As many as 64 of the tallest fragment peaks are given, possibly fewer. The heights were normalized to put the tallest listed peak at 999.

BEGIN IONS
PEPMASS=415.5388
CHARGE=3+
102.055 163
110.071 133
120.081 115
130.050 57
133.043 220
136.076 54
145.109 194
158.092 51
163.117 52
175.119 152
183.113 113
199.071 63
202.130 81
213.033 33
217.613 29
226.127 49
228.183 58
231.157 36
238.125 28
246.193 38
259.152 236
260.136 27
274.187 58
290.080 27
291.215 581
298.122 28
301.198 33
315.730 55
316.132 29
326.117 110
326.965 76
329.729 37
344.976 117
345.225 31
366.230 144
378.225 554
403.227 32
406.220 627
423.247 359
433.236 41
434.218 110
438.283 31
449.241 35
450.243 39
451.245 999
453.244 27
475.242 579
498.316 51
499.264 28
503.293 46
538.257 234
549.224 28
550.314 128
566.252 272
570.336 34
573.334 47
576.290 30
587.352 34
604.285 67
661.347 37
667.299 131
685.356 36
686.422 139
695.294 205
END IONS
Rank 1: (itraq4)-GGFC(cam)EVC(cam)K(itraq4)
How sure: confident
Monoisotopic mass: 1243.5933 Da
Error: +1.0 ppm
Intensity explained: 62%
Bonds covered: 7 of 7
Source protein: Prosaposin (Psap, Q61207)
Position in protein: 439-446
Taxon: Mus musculus
Observed mass: 1243.595 Da
Residues the ladder does not order: none
Labelled peaks: E immonium 102.055; F immonium 120.081; C(cam) immonium 133.043; tag ion 145.109; b1 202.130; y2-NH3++ 217.613; y2++ 226.127; a2 231.157; b2 259.152; y1-NH3 274.187; int C(cam)E 290.080; y1 291.215; a3 378.225; b3 406.220; y2-H2O 433.236; y2-NH3 434.218; y2 451.245; a4 538.257; y3 550.314; b4 566.252; y4-H2O 661.347; a5 667.299; b5 695.294

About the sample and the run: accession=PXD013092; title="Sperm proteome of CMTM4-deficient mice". The sample analysed here came from Mus musculus. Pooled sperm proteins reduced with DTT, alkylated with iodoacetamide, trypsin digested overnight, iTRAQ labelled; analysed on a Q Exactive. Sample conditions: material: sperm; itraq mix: Cmtm4 knockout and wild type. Enzyme used for proteolysis: trypsin. Acquisition instrument: Q Exactive.